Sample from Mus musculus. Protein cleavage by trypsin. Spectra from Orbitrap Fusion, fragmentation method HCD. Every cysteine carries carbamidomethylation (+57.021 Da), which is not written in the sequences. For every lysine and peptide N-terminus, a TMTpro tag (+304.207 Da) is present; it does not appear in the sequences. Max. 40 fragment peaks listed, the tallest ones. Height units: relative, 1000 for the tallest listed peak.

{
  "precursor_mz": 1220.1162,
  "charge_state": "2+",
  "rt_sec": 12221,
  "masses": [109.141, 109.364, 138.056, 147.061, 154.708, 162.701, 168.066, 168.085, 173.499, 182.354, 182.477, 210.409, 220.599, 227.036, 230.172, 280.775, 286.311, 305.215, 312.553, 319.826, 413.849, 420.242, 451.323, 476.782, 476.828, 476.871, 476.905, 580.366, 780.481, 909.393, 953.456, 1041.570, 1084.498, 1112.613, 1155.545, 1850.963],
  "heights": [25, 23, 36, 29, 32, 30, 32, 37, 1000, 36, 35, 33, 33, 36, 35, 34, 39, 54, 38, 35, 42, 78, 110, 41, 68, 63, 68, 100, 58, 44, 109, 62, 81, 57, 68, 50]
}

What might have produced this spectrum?
DFEQEMATAASSSSLEK
Match probability: 99%

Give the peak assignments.
tag ion = 305.215; b1 = 420.242; y1 = 451.323; y2 = 580.366; y4 = 780.481; b5 = 953.456; y7 = 1041.570; b6 = 1084.498; y8 = 1112.613; b7 = 1155.545

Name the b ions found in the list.
b1, b5, b6 and b7.

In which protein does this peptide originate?
Actin, cytoplasmic 2 (Actg1, P63260), residues 222 to 238; it is shared, with other genes numbering 1.

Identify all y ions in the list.
y1, y2, y4, y7 and y8.